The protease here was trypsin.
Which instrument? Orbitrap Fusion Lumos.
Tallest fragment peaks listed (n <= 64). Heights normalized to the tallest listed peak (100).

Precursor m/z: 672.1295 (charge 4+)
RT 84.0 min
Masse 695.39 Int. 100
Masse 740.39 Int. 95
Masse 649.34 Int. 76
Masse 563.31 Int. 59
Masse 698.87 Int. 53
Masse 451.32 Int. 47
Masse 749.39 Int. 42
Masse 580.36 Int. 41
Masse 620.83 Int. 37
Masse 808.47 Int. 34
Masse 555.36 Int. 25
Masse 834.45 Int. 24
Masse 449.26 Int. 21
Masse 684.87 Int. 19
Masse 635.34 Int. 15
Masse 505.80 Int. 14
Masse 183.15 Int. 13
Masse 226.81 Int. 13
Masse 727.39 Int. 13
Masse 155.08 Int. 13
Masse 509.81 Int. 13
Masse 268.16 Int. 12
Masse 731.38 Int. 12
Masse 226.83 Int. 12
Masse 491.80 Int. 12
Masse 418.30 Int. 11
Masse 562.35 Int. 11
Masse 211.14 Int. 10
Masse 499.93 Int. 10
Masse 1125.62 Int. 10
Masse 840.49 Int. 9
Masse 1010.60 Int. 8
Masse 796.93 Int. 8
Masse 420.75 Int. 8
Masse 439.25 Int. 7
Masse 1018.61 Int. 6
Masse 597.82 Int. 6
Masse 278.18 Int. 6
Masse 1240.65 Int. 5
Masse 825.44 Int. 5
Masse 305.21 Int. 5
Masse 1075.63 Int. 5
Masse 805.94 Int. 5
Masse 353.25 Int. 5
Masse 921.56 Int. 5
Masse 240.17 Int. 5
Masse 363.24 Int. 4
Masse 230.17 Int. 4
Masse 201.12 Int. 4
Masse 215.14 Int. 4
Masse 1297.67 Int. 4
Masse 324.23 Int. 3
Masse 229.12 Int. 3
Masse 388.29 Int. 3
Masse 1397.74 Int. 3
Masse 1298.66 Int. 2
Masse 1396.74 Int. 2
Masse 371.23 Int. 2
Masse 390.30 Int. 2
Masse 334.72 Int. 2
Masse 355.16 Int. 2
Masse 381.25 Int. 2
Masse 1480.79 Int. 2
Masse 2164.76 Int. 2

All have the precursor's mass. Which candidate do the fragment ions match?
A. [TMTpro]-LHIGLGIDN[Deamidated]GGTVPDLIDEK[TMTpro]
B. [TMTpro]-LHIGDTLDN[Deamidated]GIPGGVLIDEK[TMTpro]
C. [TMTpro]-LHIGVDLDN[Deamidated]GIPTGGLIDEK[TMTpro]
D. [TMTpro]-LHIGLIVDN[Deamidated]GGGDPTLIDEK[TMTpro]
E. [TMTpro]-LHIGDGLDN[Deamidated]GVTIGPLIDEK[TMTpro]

[TMTpro]-LHIGDGLDN[Deamidated]GVTIGPLIDEK[TMTpro], candidate E.

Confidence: near certain
Interpreted peaks: int(GP) 155.08, int(PL-CO) 183.15, int(VT) 201.12, int(PL) 211.14, int(TI) 215.14, int(LD) 229.12, int(IGP) 268.16, b2^2 278.18, tag ion 305.21, int(PLI) 324.23, b3^2 334.72, b4^2 363.24, int(GVTI) 371.23, int(IGPL) 381.25, a1 390.30, b1 418.30, b5^2 420.75, int(PLID) 439.25, b6^2 449.26, y1 451.32, b7^2 505.80, y6^2 509.81, b2 555.36, y2-H2O 562.35, b8^2 563.31, y2 580.36, b9^2 620.83, b10^2 649.34, y3 695.39, b11^2 698.87, b12-H2O^2 740.39, b12^2 749.39, b13-H2O^2 796.93, b13^2 805.94, y4 808.47, b14-H2O^2 825.44, b14^2 834.45, b5 840.49, y5 921.56, b7 1010.60, y6 1018.61, y7 1075.63, b8 1125.62, b9 1240.65, b10 1297.67, b11 1396.74, b11 M+1 1397.74